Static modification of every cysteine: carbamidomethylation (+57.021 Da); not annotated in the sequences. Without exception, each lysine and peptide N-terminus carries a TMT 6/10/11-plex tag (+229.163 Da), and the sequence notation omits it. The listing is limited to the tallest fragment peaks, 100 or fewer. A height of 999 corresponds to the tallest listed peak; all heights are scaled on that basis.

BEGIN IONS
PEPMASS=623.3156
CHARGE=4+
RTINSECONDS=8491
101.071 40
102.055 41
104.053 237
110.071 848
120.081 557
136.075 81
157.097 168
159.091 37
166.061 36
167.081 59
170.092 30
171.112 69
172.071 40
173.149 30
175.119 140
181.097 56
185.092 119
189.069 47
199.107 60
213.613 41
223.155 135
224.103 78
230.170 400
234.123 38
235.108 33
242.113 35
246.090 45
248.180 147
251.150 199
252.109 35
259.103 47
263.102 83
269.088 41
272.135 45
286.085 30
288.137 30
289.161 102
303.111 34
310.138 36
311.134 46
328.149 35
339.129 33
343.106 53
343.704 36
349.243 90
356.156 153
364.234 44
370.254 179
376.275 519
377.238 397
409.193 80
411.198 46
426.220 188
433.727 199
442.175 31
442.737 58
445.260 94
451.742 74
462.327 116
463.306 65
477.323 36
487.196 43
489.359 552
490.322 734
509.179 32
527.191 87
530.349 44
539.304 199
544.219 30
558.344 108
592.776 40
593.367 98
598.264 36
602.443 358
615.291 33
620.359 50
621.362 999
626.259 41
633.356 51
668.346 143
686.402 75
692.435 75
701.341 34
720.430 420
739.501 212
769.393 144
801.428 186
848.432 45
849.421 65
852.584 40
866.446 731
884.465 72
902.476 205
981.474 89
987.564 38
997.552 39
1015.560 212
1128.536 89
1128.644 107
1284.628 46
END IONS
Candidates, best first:
#1 FIMVPSGNMGVFDPTEIHNR | 99%
Calculated monoisotopic mass: 2489.2398 Da | Error: -2.6 ppm | Backbone bonds with an ion: 14 of 19 | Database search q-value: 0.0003 | Protein match: Protein cornichon homolog 4 (Cnih4, Q9CX13) | Organism: Mus musculus | Measured neutral mass: 2489.233 Da | Residues the ladder does not order: P5-M9, G10-V11
Fragment assignments: 175.119 y1, 289.161 y2, 426.220 y3, 213.613 y3^2, 539.304 y4, 668.346 y5, 769.393 y6, 866.446 y7, 433.727 y7^2, 981.474 y8, 1128.536 y9, 1284.628 y11, 377.238 b1, 490.322 b2, 621.362 b3, 720.430 b4, 272.135 y2-17, 409.193 y3-17, 848.432 y7-18, 849.421 y7-17, 349.243 a1, 462.327 a2, 593.367 a3, 692.435 a4, 157.097 internal GV, 167.081 internal PS-18, 171.112 internal PT-28, 172.071 internal GN, 181.097 internal PT-18, 185.092 internal PS, 189.069 internal MG, 199.107 internal PT, 223.155 internal IH-28, 224.103 internal PSG-18, 235.108 internal FD-28, 242.113 internal PSG, 246.090 internal NM, 251.150 internal IH, 252.109 internal HN, 259.103 internal SGN, 263.102 internal FD, 288.137 internal MGV, 303.111 internal GNM, 310.138 internal PTE-18, 328.149 internal PTE, 356.156 internal PSGN, 487.196 internal PSGNM, 544.219 internal PSGNMG, 102.055 Imm-E, 104.053 Imm-M, 110.071 Imm-H, 120.081 Imm-F, 230.170 whole tag
Probably co-isolated: SQLQDTLIHLIK (3+), giving 376.275 y1, 445.260 b2, 489.359 y2, 558.344 b3, 602.443 y3, 686.402 b4, 739.501 y4, 801.428 b5, 852.584 y5, 902.476 b6, 1015.560 b7, 1128.644 b8

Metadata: The sample was obtained from Mus musculus. The sample: material: primary lung fibroblasts; tmt channels: control, hypoosmotic, hyperosmotic, low temperature, high temperature (duplicates) mixed in one run. Proteins were cut into peptides with trypsin. Acquired on Q Exactive with HCD.